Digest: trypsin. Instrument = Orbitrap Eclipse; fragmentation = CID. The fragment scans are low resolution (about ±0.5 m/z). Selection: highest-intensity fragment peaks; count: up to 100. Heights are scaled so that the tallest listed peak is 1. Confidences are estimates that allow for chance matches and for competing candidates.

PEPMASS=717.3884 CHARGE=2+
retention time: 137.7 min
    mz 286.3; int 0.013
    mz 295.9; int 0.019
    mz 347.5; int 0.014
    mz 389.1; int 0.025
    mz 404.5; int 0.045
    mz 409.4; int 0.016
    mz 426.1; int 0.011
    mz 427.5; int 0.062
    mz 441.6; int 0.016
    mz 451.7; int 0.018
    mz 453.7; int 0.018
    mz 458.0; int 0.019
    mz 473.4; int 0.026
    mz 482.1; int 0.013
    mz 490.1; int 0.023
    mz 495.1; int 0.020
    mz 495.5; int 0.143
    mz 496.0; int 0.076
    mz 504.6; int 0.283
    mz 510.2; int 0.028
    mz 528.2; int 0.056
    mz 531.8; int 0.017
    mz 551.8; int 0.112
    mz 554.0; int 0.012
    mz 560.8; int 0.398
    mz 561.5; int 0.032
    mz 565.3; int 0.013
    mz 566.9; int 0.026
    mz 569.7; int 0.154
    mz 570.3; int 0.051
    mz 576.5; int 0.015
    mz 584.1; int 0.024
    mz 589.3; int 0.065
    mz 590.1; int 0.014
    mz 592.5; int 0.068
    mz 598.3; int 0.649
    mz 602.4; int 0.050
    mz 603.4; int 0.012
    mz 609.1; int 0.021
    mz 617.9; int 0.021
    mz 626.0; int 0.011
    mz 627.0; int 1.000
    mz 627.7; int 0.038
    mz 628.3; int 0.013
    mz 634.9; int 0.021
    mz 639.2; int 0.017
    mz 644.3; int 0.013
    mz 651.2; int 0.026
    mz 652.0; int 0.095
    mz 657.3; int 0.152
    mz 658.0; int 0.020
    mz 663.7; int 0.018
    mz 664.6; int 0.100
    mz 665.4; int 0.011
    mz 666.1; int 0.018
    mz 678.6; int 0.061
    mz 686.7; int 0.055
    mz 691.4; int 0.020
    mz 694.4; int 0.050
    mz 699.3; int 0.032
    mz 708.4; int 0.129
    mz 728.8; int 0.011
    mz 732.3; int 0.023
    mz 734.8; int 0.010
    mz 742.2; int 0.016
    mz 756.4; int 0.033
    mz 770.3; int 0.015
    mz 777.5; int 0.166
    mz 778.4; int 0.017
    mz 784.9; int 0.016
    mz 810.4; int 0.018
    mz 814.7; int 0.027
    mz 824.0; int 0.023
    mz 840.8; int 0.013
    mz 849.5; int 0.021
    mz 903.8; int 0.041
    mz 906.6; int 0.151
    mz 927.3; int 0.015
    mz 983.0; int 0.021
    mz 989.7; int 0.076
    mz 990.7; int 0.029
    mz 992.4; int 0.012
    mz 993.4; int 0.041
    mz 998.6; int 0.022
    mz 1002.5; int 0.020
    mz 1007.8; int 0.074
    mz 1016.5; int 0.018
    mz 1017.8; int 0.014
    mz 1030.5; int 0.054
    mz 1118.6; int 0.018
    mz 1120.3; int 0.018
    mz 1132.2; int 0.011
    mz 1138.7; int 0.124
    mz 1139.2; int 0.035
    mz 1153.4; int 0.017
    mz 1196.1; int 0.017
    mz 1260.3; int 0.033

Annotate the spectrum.
b4+	777.5
y6+	657.3
b5+	906.6
parent-H2O++	708.4
b7+	1138.7
b3+	664.6
b6-H2O+	989.7
b6+	1007.8
y5+	528.2
y9+	1030.5
b1+	404.5
b6-H2O+ M+1	990.7
y5-H2O+	510.2
b4+ M+1	778.4

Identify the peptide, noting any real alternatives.
(+304.21)-VFIIETMGGY, probability 99%

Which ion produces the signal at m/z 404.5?
Assignment for m/z 404.5: b1+, i.e. the first residue (V), charge 1+.

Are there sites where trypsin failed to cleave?
The peptide contains none.

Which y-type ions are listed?
y5, y6 and y9.

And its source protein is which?
ATP-dependent 6-phosphofructokinase, muscle type (Pfkm, P47857), residues 567 to 576; it is shared, with other genes numbering 1.